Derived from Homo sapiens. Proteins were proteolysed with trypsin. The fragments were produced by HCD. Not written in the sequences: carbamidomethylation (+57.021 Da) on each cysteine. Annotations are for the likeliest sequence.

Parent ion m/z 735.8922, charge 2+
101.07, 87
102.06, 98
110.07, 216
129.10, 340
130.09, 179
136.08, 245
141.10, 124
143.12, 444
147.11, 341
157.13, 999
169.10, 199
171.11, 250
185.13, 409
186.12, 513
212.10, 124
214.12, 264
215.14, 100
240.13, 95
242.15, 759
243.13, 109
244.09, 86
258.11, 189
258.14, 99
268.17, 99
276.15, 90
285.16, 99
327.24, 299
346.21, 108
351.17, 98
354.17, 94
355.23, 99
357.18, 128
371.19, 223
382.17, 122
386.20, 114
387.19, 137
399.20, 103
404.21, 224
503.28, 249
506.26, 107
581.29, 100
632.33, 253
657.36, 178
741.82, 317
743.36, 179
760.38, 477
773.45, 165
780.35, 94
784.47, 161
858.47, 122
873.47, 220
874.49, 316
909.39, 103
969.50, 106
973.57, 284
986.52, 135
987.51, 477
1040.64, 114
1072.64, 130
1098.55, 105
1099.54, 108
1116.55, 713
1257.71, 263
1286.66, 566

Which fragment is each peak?
147.11 → y1
276.15 → y2
404.21 → y3
503.28 → y4
632.33 → y5
760.38 → y6
873.47 → y7
987.51 → y8
1116.55 → y9
1286.66 → y11
185.13 → b2
242.15 → b3
355.23 → b4
129.10 → y1-H2O
130.09 → y1-NH3
258.14 → y2-H2O
386.20 → y3-H2O
387.19 → y3-NH3
743.36 → y6-NH3
969.50 → y8-H2O
581.29 → b6-NH3
157.13 → a2
327.24 → a4
143.12 → int IG-CO
171.11 → int IG
215.14 → int IE-CO
243.13 → int IE
244.09 → int EN
258.11 → int QE
357.18 → int IEN
371.19 → int IQE
101.07 → immonium Q
102.06 → immonium E

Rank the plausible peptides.
AIGIENIQEVQEK
Probability correct: 0.99

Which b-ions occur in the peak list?
b2, b3 and b4.